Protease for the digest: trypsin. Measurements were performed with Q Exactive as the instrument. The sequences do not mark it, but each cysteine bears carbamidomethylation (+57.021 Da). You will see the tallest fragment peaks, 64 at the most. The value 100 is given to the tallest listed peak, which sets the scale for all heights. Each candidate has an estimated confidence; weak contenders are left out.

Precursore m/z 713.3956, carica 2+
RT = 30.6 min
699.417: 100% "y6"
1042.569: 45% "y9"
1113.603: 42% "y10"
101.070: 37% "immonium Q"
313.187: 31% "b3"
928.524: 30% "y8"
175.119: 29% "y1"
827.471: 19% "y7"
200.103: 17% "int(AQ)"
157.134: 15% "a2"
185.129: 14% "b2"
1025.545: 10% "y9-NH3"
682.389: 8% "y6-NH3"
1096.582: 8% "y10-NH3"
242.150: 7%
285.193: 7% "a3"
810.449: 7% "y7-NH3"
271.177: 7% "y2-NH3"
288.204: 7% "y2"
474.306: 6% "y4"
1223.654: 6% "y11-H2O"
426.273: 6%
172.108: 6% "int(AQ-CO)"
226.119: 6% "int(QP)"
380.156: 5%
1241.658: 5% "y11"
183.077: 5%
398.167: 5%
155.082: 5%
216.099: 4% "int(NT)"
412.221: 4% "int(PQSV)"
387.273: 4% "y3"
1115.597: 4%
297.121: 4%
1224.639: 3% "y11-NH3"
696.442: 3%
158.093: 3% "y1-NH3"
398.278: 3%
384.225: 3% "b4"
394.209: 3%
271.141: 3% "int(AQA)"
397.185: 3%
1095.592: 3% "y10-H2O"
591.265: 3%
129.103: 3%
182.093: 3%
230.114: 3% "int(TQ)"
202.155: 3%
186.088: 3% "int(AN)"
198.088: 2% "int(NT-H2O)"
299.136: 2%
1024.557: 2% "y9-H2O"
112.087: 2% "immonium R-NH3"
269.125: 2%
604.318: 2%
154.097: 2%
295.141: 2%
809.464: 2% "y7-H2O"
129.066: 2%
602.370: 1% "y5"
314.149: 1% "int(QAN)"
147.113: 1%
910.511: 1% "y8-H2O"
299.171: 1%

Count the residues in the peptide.
13 residues long.

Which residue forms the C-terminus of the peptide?
Arginine [R].

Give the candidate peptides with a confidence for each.
LAQANTQPQSVIR (confidence 99%)